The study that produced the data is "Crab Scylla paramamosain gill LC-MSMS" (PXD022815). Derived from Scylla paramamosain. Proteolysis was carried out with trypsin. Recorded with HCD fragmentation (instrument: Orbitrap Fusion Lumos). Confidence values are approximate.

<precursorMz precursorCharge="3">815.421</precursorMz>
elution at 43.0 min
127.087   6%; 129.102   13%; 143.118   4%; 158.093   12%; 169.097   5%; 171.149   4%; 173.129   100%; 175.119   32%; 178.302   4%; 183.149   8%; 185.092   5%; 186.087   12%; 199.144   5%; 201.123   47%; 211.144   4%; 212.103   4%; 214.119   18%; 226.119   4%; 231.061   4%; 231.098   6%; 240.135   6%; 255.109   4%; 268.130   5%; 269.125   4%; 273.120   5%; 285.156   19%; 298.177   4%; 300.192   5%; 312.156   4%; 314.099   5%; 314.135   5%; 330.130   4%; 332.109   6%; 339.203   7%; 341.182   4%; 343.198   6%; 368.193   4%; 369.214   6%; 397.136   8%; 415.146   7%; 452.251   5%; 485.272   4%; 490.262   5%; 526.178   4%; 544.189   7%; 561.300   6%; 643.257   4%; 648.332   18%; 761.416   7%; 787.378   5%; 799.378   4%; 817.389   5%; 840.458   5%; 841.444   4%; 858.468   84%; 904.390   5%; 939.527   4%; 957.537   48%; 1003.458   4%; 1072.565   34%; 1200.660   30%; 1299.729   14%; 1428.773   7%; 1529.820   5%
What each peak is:
| m/z | ion |
|---|---|
| 175.119 | y1 |
| 490.262 | y4 |
| 561.300 | y5 |
| 648.332 | y6 |
| 761.416 | y7 |
| 858.468 | y8 |
| 957.537 | y9 |
| 1072.565 | y10 |
| 1200.660 | y11 |
| 1299.729 | y12 |
| 1428.773 | y13 |
| 1529.820 | y14 |
| 201.123 | b2 |
| 300.192 | b3 |
| 485.272 | b5 |
| 158.093 | y1-NH3 |
| 273.120 | y2-NH3 |
| 840.458 | y8-H2O |
| 841.444 | y8-NH3 |
| 939.527 | y9-H2O |
| 173.129 | a2 |
| 183.149 | internal PI-CO |
| 186.087 | internal NA |
| 211.144 | internal PI |
| 214.119 | internal VN |
| 231.061 | internal DD |
| 231.098 | internal TE |
| 285.156 | internal VNA |
| 298.177 | internal PIS |
| 312.156 | internal DVP |
| 314.099 | internal DDT-H2O |
| 330.130 | internal VDD |
| 332.109 | internal DDT |
| 343.198 | internal VKD |
| 369.214 | internal PISA |
Best candidate: SLVNAVDDTTEVKDVPISATVDR, 0.99
Calculated mass: 2443.2442 Da
Explained intensity: 79%
Cleavages seen: 15 of 22
Protein: Hemocyanin subunit 2 (A0A0U1ZZD3)
Termini: one end was not made by the enzyme
Order not fixed by the main ion series: S1-L2, N4-A5, V6-T9, T20-D22